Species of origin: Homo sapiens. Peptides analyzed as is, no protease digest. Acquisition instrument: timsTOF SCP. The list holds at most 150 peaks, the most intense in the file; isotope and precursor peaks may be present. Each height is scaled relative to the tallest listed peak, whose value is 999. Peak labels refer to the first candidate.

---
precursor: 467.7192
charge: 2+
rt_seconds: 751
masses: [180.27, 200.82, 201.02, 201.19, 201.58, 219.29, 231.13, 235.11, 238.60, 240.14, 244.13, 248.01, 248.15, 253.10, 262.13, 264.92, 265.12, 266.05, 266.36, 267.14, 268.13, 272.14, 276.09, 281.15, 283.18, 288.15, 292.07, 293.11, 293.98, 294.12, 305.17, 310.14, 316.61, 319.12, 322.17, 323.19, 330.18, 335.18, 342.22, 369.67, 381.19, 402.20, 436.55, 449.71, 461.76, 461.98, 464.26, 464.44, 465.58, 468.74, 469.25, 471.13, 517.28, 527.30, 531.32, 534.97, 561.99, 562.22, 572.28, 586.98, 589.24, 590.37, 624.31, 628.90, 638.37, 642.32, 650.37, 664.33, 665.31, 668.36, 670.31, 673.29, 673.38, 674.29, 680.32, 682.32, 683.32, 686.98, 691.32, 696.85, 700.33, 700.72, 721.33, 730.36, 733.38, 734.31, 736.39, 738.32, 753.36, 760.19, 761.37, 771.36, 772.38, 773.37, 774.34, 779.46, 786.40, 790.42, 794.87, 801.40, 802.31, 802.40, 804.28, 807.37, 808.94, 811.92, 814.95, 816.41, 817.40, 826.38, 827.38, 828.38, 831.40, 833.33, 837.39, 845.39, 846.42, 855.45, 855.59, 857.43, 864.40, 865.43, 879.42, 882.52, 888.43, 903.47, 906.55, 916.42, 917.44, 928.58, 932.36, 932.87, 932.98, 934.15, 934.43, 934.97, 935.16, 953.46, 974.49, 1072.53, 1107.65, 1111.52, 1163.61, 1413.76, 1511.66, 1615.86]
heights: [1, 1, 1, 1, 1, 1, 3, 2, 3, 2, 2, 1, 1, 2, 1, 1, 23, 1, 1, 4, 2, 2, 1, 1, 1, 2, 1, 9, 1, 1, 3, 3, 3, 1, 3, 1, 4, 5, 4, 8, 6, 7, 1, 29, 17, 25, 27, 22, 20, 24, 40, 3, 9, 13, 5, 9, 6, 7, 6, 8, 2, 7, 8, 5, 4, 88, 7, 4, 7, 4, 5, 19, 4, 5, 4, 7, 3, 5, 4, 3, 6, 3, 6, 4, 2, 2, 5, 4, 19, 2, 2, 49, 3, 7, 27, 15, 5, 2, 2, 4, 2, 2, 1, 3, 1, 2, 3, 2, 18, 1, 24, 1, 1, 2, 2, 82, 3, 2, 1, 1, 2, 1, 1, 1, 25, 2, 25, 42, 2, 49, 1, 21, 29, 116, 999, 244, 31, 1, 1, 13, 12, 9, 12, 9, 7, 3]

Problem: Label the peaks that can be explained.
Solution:
934.43  prec
642.32  y6
845.39  b7
771.36  y7
774.34  b6
827.38  b7-H2O
265.12  a2
673.29  b5
753.36  y7-H2O
817.40  a7
527.30  y5
293.11  b2
624.31  y6-H2O
674.29  b5 13C
244.13  y3-H2O
294.12  b2 13C
262.13  y3
828.38  b7-H2O 13C

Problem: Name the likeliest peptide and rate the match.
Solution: YEDHKTAA
P(correct): 0.99

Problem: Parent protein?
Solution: Heterogeneous nuclear ribonucleoprotein Q (SYNCRIP, O60506), residues 293 to 300.

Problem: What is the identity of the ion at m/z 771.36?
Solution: The peak at m/z 771.36 is the ion y7, which here means the last 7 residues (EDHKTAA), charge 1+.

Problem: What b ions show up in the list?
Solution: b2, b5, b6 and b7.

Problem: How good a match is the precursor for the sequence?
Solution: Calculated m/z 467.7169 implies an error of +5.0 ppm.